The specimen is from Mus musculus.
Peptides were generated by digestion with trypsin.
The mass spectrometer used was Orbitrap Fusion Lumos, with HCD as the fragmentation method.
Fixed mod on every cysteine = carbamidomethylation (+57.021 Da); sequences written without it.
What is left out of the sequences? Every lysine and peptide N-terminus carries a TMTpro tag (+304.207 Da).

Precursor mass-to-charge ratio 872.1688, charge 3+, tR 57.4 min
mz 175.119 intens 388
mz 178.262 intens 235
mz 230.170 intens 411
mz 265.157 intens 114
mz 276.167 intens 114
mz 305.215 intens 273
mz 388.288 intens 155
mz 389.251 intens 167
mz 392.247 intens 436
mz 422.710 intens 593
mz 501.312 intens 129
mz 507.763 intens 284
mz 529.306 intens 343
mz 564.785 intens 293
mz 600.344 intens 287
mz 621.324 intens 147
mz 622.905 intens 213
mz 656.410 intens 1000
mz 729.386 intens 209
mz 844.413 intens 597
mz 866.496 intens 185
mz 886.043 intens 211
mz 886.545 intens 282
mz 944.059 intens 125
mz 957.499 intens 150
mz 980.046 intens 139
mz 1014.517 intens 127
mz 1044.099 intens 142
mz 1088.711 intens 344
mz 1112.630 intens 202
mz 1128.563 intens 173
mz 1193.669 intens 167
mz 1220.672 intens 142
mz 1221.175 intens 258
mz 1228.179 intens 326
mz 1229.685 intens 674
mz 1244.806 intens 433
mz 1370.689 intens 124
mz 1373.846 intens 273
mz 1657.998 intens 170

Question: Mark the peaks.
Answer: 175.119: y1 +R, 276.167: y2 +T, 389.251: y3 +L, 656.410: y6 +PAV, 1088.711: y7 +K, 1244.806: y9 +GV, 622.905: y9^2, 1373.846: y10 +E, 1657.998: y13 +GNL, 886.043: y14^2 +L, 392.247: b1 +S, 529.306: b2 +H, 265.157: b2^2, 600.344: b3 +A, 729.386: b4 +E, 844.413: b5 +D, 422.710: b5^2, 957.499: b6 +L, 1014.517: b7 +G, 507.763: b7^2, 1128.563: b8 +N, 564.785: b8^2, 621.324: b9^2 +L, 1370.689: b10 +E, 980.046: b13^2 +GVK, 501.312: a2, 866.496: precursor-NH3^3, 305.215: whole tag, 886.545: y14^2 13C

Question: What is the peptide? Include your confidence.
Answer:
#1 SHAEDLGNLEGVKPAVLTR (99%)

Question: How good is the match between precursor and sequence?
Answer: The expected m/z is 872.1651, making the error +4.2 ppm.

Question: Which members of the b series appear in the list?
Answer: b1, b2, b3, b4, b5, b6, b7, b8, b9, b10 and b13.

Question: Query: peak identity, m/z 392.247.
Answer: Peak m/z 392.247 -> b1: the first residue (S), charge 1+.

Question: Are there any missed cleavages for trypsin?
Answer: Zero missed sites.